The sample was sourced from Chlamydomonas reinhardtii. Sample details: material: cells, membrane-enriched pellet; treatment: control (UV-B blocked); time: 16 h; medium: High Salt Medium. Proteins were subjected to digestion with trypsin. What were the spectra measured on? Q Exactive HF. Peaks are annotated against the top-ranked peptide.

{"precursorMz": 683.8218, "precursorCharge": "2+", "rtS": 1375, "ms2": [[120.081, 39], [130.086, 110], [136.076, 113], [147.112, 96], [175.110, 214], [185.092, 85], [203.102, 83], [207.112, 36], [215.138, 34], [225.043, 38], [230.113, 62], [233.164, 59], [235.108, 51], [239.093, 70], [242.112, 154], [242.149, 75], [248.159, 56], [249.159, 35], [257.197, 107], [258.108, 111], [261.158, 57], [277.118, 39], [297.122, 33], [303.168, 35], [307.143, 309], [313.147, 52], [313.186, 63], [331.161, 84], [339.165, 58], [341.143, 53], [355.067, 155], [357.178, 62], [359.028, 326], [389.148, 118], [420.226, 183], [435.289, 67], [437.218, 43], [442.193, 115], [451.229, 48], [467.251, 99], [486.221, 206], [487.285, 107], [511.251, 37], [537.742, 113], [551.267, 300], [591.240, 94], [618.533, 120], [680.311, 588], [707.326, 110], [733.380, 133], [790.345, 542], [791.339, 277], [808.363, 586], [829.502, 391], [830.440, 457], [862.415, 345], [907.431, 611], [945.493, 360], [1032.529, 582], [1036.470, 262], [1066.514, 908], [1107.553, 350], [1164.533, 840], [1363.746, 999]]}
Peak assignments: {"y10": 1164.53, "y7": 907.43, "y5": 680.31, "y6": 808.36, "y2": 307.14, "y4": 551.27, "y6-NH3": 791.34, "y8": 1036.47, "a2": 175.11, "int(EVQE)": 486.22, "y3": 420.23, "b3-H2O": 242.11, "int(QEM)": 389.15, "b5-H2O": 442.19, "int(QE)": 258.11, "y1-NH3": 130.09, "y1": 147.11, "b2-H2O": 185.09, "b4": 331.16, "b2": 203.10, "int(TGA)": 230.11, "int(EVQ)": 357.18, "int(EVQ-H2O)": 339.17, "b4-H2O": 313.15, "a4": 303.17}
Potential peptides:
* TTGAEVQEMIC[Carbamidomethyl]K | confident, 99%
Monoisotopic mass: 1365.6268 Da | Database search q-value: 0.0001 | Protein match: Small ribosomal subunit protein uS15 N-terminal domain-containing protein (CHLRE_07g331900v5, A8IGY1) | Taxon: Chlamydomonas reinhardtii